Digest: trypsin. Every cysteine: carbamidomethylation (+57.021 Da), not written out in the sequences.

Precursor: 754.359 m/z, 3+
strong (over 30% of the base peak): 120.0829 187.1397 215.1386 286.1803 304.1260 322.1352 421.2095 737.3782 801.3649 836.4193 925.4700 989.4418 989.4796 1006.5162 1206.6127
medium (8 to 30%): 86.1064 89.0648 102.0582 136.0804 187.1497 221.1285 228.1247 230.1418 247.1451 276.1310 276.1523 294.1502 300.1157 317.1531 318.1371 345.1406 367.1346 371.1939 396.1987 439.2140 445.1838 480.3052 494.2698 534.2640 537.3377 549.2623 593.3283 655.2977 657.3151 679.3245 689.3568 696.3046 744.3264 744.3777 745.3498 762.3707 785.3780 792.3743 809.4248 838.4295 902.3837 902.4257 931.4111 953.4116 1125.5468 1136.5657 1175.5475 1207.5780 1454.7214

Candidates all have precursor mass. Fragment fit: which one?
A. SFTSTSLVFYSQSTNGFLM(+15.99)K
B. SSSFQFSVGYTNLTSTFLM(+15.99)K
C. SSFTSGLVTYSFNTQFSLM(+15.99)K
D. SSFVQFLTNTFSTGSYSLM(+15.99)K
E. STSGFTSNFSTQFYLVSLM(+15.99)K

D, sequence SSFVQFLTNTFSTGSYSLM(+15.99)K.

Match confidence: 99%
Ions assigned: 294.1502 is y(2), 494.2698 is y(4), 657.3151 is y(5), 902.4257 is y(8), 989.4796 is y(9), 322.1352 is b(3), 421.2095 is b(4), 549.2623 is b(5), 809.4248 is b(7), 1125.5468 is b(10), 593.3283 is y(5)-CH4SO, 737.3782 is y(7)-CH4SO, 838.4295 is y(8)-CH4SO, 304.1260 is b(3)-H2O, 1006.5162 is b(9)-H2O, 120.0829 is F immonium